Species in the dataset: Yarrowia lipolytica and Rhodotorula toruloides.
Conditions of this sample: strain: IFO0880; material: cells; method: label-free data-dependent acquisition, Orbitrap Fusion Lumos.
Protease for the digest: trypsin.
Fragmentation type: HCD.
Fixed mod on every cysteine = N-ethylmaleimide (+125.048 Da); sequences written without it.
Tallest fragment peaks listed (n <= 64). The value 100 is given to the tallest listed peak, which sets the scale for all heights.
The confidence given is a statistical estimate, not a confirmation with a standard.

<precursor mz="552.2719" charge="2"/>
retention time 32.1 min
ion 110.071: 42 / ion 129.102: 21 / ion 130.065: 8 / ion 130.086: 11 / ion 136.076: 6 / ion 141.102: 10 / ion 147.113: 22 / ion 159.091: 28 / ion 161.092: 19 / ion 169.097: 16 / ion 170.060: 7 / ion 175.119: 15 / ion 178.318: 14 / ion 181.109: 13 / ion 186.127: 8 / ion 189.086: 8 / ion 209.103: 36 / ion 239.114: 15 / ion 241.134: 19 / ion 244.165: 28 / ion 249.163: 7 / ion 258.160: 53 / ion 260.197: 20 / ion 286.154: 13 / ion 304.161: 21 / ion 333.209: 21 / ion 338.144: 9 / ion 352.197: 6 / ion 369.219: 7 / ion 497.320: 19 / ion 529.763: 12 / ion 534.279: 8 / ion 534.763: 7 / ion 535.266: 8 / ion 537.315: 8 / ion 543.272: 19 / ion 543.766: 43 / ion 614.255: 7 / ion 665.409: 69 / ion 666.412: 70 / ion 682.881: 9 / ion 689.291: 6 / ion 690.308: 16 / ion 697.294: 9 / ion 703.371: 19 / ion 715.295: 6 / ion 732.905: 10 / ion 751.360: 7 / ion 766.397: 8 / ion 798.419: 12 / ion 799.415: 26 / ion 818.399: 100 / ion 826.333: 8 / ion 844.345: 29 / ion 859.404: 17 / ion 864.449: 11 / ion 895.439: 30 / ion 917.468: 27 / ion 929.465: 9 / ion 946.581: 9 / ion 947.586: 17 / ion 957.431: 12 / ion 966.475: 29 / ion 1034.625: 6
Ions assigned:
  110.071 imm H
  129.102 y1-H2O
  130.086 y1-NH3
  147.113 y1
  181.109 a2
  209.103 b2
  260.197 y2
  338.144 b3
  614.255 b5
  697.294 b6-H2O
  766.397 y6
  826.333 b7-H2O
  844.345 b7
  895.439 y7
  957.431 b8
  966.475 y8
Proposed peptides:
1. HAEFETELK [very high, 99%]
Monoisotopic mass: 1102.5295 Da; Mass error: -0.2 ppm; Neutral mass: 1102.529 Da